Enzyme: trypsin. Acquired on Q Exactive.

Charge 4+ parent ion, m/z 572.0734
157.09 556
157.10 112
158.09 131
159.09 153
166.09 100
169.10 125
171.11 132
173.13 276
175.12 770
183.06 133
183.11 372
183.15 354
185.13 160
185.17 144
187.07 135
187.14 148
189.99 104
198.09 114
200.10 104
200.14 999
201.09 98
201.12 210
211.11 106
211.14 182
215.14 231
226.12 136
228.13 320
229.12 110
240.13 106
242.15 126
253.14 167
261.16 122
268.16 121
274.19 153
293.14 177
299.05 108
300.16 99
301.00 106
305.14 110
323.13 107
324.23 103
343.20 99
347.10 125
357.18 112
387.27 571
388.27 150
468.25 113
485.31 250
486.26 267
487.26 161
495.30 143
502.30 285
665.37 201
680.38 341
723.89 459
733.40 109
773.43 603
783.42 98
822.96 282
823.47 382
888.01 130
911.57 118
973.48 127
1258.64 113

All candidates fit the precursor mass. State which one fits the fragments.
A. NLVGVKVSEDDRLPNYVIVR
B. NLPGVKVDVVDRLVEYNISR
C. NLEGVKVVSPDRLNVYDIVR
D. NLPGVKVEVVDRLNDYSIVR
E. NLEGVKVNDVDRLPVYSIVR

Candidate C: NLEGVKVVSPDRLNVYDIVR.

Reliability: almost certain, 99%
Labelled peaks: 200.14 is a2+; 175.12 is y1+; 773.43 is y13++; 387.27 is y3+; 723.89 is y12++; 680.38 is y11++; 228.13 is b2+; 502.30 is y4+; 822.96 is y14++; 665.37 is y5+; 274.19 is y2+; 158.09 is y1-NH3+; 357.18 is b3+; 211.11 is b2-NH3+; 300.16 is int LEG